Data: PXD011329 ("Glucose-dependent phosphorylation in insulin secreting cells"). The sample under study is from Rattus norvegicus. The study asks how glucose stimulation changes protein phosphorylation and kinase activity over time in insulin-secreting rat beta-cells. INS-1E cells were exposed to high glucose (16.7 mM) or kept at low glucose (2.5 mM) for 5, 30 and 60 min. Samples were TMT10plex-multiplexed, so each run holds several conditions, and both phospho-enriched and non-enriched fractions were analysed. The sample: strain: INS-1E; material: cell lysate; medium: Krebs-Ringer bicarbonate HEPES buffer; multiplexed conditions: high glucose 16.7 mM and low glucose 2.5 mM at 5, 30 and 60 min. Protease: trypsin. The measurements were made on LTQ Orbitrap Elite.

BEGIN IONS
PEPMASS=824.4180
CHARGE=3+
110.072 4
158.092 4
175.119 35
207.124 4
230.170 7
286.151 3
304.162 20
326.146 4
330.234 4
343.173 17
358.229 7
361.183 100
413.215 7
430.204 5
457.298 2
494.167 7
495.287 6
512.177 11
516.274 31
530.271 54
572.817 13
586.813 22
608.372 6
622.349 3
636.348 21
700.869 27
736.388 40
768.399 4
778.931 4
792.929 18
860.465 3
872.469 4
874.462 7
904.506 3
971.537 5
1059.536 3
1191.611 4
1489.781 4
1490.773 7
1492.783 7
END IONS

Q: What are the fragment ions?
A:
y1	175.119
y2	304.162
y3	361.183
y4	512.177
b1	358.229
b2	495.287
b3	608.372
b4	768.399
b5++	413.215
b7	1059.536
b7++	530.271
b8++	586.813
b9++	636.348
b10++	700.869
b11++	736.388
b12++	792.929
b13++	874.462
y1-NH3	158.092
y2-H2O	286.151
y3-H2O	343.173
y4-H2O	494.167
b15-H2O++	971.537
a1	330.234
imm H	110.072
whole tag	230.170

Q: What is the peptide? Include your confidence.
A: [TMT6plex]-QHLC[Carbamidomethyl]GPHLVEALYLVC[Trioxidation]GER 90%

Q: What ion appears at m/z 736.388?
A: m/z 736.388: b11++, the first 11 residues (QHLCGPHLVEA), charge 2+.

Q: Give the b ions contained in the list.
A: b1, b2, b3, b4, b5, b7, b8, b9, b10, b11, b12 and b13.

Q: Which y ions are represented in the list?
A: y1, y2, y3 and y4.